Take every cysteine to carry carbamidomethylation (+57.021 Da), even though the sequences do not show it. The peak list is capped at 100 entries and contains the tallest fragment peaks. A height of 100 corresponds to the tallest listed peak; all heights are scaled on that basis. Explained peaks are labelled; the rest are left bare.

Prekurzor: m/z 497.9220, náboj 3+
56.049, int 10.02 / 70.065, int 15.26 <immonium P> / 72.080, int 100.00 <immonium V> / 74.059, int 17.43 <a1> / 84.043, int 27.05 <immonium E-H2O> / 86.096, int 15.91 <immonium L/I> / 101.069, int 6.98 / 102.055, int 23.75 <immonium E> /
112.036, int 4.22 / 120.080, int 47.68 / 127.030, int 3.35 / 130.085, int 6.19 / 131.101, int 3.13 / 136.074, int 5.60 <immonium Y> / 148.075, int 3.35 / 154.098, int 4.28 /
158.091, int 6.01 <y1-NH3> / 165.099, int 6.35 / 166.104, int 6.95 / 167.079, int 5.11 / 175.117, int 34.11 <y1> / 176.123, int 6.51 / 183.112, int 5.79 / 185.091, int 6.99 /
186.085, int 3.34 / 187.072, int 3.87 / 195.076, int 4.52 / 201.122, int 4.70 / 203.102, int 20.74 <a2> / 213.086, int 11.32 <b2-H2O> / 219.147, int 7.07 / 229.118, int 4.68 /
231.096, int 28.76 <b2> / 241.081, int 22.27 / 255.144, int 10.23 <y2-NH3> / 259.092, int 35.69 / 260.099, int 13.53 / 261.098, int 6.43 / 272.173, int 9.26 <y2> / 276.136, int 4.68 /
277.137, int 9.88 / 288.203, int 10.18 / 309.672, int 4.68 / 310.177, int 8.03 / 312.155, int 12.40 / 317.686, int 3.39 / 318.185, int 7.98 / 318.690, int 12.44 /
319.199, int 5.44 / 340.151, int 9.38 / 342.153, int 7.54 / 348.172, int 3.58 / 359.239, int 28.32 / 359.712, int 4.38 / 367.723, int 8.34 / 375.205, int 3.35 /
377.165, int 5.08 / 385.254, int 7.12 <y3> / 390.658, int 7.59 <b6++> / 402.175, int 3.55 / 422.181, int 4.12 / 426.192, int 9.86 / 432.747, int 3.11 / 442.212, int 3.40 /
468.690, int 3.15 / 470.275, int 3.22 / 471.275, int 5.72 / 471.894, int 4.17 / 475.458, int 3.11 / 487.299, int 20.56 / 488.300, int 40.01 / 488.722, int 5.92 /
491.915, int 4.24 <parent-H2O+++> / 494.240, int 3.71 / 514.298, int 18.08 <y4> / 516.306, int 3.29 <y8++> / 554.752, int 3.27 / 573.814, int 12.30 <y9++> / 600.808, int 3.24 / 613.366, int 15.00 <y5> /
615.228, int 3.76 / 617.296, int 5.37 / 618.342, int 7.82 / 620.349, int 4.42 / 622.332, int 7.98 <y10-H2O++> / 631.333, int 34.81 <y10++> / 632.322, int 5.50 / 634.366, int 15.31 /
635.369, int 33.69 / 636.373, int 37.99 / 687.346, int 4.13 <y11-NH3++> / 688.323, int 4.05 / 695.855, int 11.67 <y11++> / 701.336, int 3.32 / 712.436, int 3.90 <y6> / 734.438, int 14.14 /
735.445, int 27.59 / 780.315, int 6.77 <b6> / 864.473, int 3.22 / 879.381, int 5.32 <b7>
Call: TEDDRYVVEIPR - 0.99
Theoretical neutral mass: 1490.7365 Da
Mass error: +5.1 ppm
Intensity explained: 41%
Bond coverage: 10 of 11
Stretches of unproven order: R5-Y6

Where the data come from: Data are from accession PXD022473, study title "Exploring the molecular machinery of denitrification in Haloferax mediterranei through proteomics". This sample is of Haloferax mediterranei ATCC 33500 origin. Experimental condition: strain: R-4 (ATCC 33500); material: membrane fraction (detergent micelles); genotype: wild type; treatment: anaerobic with 50 mM nitrate (denitrifying); time: 6 days anaerobic incubation; medium: 20% salt water with 0.5% yeast extract; extract: Triton X-100 solubilised membrane proteins; method: reversed-phase peptide LC, positive ESI QTOF, Auto MS/MS. The enzyme used for digestion was trypsin. Fragmentation was done with CID.